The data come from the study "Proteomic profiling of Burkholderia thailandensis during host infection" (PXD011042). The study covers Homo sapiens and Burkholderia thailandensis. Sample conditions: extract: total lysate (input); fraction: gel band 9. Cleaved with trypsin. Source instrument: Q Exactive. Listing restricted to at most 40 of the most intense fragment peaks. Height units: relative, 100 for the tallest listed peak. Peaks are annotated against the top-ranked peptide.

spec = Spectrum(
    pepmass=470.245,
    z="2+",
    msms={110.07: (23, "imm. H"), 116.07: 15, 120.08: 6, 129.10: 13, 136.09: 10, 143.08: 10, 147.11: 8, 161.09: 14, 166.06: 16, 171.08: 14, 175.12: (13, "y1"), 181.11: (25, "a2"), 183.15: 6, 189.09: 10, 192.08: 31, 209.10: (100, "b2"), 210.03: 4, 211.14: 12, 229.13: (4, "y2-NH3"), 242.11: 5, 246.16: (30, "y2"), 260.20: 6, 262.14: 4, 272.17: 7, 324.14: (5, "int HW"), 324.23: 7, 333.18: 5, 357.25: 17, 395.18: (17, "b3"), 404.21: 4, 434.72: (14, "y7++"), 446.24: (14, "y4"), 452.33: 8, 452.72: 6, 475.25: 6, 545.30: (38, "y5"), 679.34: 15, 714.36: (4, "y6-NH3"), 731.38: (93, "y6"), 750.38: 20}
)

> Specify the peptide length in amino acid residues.
Peptide length = 8 residues.

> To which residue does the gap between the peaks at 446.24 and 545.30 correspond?
Gap 99.06: valine (V), residue mass 99.07.

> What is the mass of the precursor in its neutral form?
Applying (m/z − 1.00728) × 2 yields 938.475 Da.

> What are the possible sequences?
AHWVAEAR, secure, 99%

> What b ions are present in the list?
b2 and b3.

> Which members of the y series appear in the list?
y1, y2, y4, y5, y6 and y7.

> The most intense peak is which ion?
Ion b2 is the peak at m/z 209.10: the first 2 residues (AH), charge 1+.